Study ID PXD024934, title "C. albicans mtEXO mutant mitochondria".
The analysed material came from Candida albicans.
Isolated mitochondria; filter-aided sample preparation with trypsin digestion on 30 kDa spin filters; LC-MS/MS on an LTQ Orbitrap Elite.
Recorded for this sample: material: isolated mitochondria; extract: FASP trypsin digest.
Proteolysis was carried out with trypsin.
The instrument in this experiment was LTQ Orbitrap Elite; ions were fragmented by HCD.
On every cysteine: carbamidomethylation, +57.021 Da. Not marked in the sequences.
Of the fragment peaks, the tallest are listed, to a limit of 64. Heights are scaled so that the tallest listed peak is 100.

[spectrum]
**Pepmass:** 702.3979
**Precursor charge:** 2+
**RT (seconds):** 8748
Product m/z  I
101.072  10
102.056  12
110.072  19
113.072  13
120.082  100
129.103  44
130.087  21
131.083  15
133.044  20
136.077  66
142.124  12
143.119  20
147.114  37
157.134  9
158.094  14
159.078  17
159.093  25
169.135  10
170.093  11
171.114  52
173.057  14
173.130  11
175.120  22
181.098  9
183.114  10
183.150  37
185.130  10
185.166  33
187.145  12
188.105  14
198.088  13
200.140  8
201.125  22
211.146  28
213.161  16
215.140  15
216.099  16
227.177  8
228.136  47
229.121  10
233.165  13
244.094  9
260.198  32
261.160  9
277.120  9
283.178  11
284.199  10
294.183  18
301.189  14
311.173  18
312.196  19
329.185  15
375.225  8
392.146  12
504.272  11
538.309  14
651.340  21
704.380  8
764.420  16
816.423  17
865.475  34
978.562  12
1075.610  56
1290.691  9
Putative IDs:
* LGGTPLTLFEDLK [0.99]
Modifications: none; Precursor error: +7.4 ppm; Intensity explained: 68%; Cleavages seen: 12 of 12; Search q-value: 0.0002; Source protein: Faa2-3p (FAA2-3, A0A1D8PRJ9); Location: 372-384; Taxon: Candida albicans; Order taken from the database: none
Marked peaks: 102.056 E immonium, 120.082 F immonium, 129.103 y1-H2O, 130.087 y1-NH3, 131.083 internal GT-CO, 143.119 a2, 147.114 y1, 159.078 internal GT, 171.114 b2, 183.150 internal PL-CO, 187.145 internal LT-CO, 198.088 internal GGT-H2O, 200.140 a3, 201.125 internal DL-CO, 211.146 internal PL, 215.140 internal LT, 216.099 internal GGT, 228.136 b3, 229.121 internal DL, 233.165 internal LF-CO, 260.198 y2, 261.160 internal LF, 277.120 internal FE, 294.183 internal TPL-H2O, 301.189 a4, 311.173 b4-H2O, 312.196 internal TPL, 329.185 b4, 375.225 y3, 392.146 internal FED, 504.272 y4, 538.309 y9++, 651.340 y5, 764.420 y6, 865.475 y7, 978.562 y8, 1075.610 y9, 1290.691 y12